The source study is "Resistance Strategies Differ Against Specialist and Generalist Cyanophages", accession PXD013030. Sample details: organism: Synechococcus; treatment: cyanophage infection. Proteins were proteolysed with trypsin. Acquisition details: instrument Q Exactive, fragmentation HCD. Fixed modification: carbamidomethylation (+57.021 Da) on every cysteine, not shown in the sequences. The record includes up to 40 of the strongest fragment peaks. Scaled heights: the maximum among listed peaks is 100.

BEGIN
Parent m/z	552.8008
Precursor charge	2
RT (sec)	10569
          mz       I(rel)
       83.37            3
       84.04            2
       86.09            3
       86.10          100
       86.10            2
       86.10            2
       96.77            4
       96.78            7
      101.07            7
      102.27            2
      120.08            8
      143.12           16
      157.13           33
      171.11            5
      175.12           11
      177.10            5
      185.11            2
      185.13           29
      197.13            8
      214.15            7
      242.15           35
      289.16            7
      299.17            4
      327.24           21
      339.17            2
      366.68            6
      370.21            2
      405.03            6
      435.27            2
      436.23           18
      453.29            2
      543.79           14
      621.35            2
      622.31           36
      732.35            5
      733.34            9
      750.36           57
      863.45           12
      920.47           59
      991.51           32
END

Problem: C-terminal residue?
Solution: Residue: arginine (R).

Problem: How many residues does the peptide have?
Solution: Residues: 8.

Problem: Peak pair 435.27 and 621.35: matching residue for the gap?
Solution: The difference is 186.08, which corresponds to tryptophan (W), residue mass 186.08.

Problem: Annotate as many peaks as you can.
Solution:
175.12: y1
435.27: y3
621.35: y4
863.45: y6
242.15: b2
339.17: b3-NH3
101.07: a1
214.15: a2
543.79: precursor-H2O^2
84.04: Imm-Q-NH3
86.10: Imm-L/I
120.08: Imm-F

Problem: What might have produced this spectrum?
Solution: QLNQWFLR
Probability: 95%

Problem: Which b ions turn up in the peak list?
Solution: b2.

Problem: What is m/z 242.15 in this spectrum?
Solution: m/z 242.15 = b2; the first 2 residues (QL), charge 1+.

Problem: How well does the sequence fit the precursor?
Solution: The error is -0.5 ppm relative to the theoretical m/z of 552.8011.